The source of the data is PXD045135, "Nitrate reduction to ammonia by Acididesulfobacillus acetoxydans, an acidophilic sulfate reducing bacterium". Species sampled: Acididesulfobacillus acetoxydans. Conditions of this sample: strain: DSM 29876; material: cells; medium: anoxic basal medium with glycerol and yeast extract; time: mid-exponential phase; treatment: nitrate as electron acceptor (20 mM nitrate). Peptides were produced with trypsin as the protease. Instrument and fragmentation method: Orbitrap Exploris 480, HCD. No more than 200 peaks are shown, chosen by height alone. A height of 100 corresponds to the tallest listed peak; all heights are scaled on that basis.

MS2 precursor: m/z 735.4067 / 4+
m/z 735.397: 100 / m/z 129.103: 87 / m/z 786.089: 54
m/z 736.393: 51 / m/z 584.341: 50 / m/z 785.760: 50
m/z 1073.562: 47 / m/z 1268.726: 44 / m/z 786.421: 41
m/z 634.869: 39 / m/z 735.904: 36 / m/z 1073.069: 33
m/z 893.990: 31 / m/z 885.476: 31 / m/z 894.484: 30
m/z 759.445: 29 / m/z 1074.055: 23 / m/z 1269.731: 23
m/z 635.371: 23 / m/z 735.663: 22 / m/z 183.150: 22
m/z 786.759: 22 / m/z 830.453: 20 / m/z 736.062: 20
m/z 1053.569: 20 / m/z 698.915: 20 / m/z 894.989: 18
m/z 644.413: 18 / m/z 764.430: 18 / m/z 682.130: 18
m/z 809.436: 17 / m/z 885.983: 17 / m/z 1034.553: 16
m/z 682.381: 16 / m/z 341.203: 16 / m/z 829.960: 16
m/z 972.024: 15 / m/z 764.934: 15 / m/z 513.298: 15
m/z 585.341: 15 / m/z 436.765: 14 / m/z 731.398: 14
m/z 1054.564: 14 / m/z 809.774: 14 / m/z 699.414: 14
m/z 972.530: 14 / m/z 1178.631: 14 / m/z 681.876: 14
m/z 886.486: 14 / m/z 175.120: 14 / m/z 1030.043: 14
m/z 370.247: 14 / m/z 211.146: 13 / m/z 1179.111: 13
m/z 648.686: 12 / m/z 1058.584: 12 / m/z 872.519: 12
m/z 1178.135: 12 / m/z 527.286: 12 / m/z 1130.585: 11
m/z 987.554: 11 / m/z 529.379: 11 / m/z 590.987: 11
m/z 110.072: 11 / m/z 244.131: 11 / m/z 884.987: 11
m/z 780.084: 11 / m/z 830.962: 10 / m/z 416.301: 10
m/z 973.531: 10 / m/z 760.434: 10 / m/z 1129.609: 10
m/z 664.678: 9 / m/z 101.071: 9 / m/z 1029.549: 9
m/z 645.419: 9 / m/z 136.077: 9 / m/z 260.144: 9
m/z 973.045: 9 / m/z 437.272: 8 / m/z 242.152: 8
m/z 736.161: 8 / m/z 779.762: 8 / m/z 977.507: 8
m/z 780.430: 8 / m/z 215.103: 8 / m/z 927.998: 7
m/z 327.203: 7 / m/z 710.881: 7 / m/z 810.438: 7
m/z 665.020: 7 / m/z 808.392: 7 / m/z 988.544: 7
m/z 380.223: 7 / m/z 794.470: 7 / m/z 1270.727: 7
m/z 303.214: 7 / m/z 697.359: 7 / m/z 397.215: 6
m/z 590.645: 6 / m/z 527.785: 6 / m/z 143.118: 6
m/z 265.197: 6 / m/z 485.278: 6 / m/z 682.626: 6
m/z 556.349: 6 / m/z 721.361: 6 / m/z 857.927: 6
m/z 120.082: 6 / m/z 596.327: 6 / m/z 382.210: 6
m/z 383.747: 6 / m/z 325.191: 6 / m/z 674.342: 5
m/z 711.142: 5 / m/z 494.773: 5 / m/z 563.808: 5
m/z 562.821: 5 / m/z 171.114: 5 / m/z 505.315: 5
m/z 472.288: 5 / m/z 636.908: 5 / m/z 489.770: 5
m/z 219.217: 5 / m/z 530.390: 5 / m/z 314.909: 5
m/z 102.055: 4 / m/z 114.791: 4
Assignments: 101.071 immonium Q, 143.118 internal-GL-CO, 171.114 internal-GL, 175.120 y(1), 183.150 internal-PL-CO, 211.146 internal-PL, 215.103 b(2), 242.152 internal-GLA, 244.131 internal-DK, 260.144 internal-MK, 265.197 y(4) 2+, 303.214 y(2), 325.191 b(3)-H2O, 341.203 b(7) 2+, 370.247 internal-KGLA, 380.223 y(6) 2+, 382.210 b(4)-H2O, 416.301 y(3), 436.765 y(7) 2+, 485.278 y(8)-H2O 2+, 489.770 b(10)-H2O 2+, 513.298 b(5), 527.286 b(11) 2+, 527.785 b(11) 2+ M+1, 529.379 y(4), 556.349 a(6), 584.341 b(6), 585.341 b(6) M+1, 596.327 y(15) 3+, 634.869 y(11) 2+, 635.371 y(11) 2+ M+1, 644.413 y(5), 645.419 y(5) M+1, 681.876 y(25) 4+, 682.130 y(25) 4+ M+1, 682.381 y(25) 4+ M+2, 682.626 y(25) 4+ M+3, 697.359 b(14)-H2O 2+, 698.915 y(12) 2+, 699.414 y(12) 2+ M+1, 759.445 y(6), 764.430 y(13) 2+, 764.934 y(13) 2+ M+1, 785.760 y(21) 3+, 786.089 y(21) 3+ M+1, 786.421 y(21) 3+ M+2, 786.759 y(21) 3+ M+3, 794.470 b(8), 809.436 y(22) 3+, 809.774 y(22) 3+ M+1, 829.960 y(14) 2+, 872.519 y(7), 884.987 y(15)-H2O 2+, 885.476 y(15)-NH3 2+, 885.983 y(15)-NH3 2+ M+1, 886.486 y(15)-NH3 2+ M+2, 893.990 y(15) 2+, 894.484 y(15) 2+ M+1, 894.989 y(15) 2+ M+2, 972.024 y(17) 2+, 972.530 y(17) 2+ M+1, 987.554 y(8), 1029.549 y(18) 2+, 1030.043 y(18) 2+ M+1, 1053.569 b(11), 1054.564 b(11) M+1, 1058.584 y(9), 1073.069 y(19) 2+, 1073.562 y(19) 2+ M+1, 1074.055 y(19) 2+ M+2, 1129.609 y(20) 2+, 1178.135 y(21) 2+, 1178.631 y(21) 2+ M+1, 1268.726 y(11), 1269.731 y(11) M+1, 1270.727 y(11) M+2
Putative peptide: VDKGLAPLSDGVQMMKPIADLDDLLKR
Reliability: firm
Modifications: none; Molecular formula: C128H220N34O40S2; Precursor mass error: +10.5 ppm; Explained intensity: 65%; Bonds covered: 22 of 26; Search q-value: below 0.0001; Neutral mass: 2937.598 Da; Residues the ladder does not order: V1-D2, K3-L5, P17-I18